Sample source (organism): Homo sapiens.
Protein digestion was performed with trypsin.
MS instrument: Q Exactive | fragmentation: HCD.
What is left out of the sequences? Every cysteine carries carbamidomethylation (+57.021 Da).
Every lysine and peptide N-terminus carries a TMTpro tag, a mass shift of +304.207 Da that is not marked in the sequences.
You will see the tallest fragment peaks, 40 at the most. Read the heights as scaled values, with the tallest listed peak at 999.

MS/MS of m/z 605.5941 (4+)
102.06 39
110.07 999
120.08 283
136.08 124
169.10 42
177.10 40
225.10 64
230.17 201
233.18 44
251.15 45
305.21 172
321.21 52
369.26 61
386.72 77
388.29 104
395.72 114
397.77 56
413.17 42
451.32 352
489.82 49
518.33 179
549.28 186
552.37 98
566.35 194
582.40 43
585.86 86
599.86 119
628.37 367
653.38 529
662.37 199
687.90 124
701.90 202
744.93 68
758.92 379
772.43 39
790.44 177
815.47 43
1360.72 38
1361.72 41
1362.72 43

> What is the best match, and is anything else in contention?
KGPSGYGFNLHSDK
Match confidence: 99%

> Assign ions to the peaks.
{"451.32": "y1", "566.35": "y2", "653.38": "y3", "790.44": "y4", "395.72": "y4++", "369.26": "b1++", "397.77": "b2++", "489.82": "b4++", "518.33": "b5++", "599.86": "b6++", "628.37": "b7++", "701.90": "b8++", "758.92": "b9++", "815.47": "b10++", "772.43": "y4-H2O", "386.72": "y4-H2O++", "225.10": "internal-HS", "251.15": "internal-LH", "110.07": "Imm-H", "120.08": "Imm-F", "136.08": "Imm-Y", "305.21": "whole tag"}

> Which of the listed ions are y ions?
y1, y2, y3 and y4.